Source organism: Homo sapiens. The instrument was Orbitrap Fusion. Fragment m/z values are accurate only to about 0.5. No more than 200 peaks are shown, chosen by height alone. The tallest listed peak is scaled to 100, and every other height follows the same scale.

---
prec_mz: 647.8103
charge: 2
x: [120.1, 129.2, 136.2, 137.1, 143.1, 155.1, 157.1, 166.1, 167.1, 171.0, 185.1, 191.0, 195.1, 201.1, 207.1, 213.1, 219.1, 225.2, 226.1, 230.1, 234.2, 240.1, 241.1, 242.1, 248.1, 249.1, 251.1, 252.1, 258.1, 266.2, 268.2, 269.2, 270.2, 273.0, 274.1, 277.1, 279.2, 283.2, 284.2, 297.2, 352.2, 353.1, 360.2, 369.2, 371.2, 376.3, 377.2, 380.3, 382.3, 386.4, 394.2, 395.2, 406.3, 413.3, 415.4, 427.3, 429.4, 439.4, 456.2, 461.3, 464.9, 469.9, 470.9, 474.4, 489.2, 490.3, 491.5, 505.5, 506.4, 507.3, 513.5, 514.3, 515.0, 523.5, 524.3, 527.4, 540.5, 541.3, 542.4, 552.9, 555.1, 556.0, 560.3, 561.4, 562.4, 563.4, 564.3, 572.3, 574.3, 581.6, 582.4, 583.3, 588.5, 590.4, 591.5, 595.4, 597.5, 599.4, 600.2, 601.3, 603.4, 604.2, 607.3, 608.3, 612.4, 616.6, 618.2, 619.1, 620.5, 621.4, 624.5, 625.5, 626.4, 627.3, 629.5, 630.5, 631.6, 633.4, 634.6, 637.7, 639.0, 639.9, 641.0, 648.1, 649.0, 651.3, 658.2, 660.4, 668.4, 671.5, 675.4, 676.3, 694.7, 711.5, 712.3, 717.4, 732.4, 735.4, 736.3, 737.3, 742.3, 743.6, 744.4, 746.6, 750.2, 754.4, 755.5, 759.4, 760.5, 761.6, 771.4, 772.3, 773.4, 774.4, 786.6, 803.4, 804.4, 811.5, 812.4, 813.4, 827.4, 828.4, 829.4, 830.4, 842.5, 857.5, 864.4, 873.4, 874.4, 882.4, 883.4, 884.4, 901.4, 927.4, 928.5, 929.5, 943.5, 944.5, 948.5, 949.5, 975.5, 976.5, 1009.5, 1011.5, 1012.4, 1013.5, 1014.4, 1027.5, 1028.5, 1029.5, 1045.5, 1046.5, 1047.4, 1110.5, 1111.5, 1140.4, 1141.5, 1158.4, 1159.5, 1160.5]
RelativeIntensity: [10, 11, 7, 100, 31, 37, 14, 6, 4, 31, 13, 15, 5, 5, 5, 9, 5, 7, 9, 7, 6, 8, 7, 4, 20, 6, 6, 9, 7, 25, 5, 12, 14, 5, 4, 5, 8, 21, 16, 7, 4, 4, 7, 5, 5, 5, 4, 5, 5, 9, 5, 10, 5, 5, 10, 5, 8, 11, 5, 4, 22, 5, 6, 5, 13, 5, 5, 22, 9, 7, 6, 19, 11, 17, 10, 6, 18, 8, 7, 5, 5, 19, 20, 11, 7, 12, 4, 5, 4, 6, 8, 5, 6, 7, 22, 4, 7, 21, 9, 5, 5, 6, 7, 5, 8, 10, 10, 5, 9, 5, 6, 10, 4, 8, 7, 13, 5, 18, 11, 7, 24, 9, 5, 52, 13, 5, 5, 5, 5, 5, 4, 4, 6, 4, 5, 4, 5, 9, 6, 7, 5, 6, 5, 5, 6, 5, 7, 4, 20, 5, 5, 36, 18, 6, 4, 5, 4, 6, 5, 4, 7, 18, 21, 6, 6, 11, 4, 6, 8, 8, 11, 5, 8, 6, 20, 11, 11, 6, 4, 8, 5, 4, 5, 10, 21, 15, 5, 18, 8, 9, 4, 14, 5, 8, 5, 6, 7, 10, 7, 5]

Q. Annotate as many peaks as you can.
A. 120.1 imm F | 137.1 y(1)-H2O+ | 155.1 y(1)+ | 248.1 b(2)-H2O+ | 266.2 b(2)+ | 376.3 b(3)-H2O+ | 394.2 b(3)+ | 395.2 y(3)-H2O+ | 413.3 y(3)+ | 523.5 b(4)+ | 560.3 y(4)+ | 620.5 b(5)+ | 639.0 prec-H2O++ | 735.4 b(6)+ | 772.3 y(6)+ | 773.4 y(6)+ isotope | 864.4 b(7)-H2O+ | 882.4 b(7)+ | 883.4 y(7)-H2O+ | 901.4 y(7)+ | 1011.5 b(8)+ | 1012.4 y(8)-NH3+ | 1013.5 y(8)-NH3+ isotope | 1029.5 y(8)+ | 1158.4 y(9)+ | 1159.5 y(9)+ isotope

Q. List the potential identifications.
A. K(+8)EQEPDFEEK(+8) (prob. 99%)

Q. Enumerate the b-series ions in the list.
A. b2, b3, b4, b5, b6, b7 and b8.

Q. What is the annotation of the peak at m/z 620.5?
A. The ion b(5)+ accounts for m/z 620.5: the first 5 residues (KEQEP), charge 1+.

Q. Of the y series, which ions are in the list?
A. y1, y3, y4, y6, y7, y8 and y9.

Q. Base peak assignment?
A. The peak at m/z 137.1 is y(1)-H2O+: the last residue (K), charge 1+ after loss of water.